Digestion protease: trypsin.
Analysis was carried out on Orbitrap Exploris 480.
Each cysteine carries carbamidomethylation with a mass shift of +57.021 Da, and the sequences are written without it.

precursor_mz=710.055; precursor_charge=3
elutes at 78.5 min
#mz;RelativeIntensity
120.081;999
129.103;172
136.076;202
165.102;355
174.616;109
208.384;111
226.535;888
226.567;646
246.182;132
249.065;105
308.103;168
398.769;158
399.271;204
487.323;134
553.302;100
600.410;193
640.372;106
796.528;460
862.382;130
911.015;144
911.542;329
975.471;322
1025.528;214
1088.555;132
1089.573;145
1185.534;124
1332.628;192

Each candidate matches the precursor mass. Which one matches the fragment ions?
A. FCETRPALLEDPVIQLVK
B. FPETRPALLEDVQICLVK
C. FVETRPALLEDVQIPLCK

The answer is A.

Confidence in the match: high, 99%
Fragment assignments:
* 246.182 = y2
* 487.323 = y4
* 600.410 = y5
* 796.528 = y7
* 398.769 = y7 2+
* 911.542 = y8
* 911.015 = y16 2+
* 308.103 = b2
* 862.382 = b7
* 975.471 = b8
* 1088.555 = b9
* 1332.628 = b11
* 129.103 = y1-H2O
* 120.081 = Imm-F